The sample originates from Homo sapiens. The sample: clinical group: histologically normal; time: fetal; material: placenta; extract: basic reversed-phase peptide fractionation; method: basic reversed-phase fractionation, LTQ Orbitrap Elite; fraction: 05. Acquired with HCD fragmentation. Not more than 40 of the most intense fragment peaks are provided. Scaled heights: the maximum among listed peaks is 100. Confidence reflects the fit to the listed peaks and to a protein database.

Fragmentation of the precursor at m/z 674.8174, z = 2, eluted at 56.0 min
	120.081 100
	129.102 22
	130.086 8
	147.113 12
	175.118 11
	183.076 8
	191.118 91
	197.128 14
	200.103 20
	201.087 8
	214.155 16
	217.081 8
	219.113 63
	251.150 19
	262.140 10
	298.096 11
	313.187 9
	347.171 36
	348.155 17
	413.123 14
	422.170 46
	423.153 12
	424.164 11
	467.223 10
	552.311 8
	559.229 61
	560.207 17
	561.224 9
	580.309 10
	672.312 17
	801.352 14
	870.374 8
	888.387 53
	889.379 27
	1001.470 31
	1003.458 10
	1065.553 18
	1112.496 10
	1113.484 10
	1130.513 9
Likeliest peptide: FAQ[+0.9840]LSELHC[+57.0215]DK
How sure: 0.98
Runners-up: nothing close
Backbone bonds with an ion: 9 of 10
Assignments:
immonium F 120.081
y1-H2O 129.102
y1-NH3 130.086
y1 147.113
a2 191.118
AQ[+0.9840] internal 201.087
SE internal 217.081
b2 219.113
LH internal 251.150
y2 262.140
HC[+57.0215] internal 298.096
b3 348.155
HC[+57.0215]D internal 413.123
y3 422.170
SELH internal 467.223
y4 559.229
y5 672.312
y6 801.352
y7-H2O 870.374
y7 888.387
y8 1001.470
y9-H2O 1112.496
y9-NH3 1113.484
y9 1130.513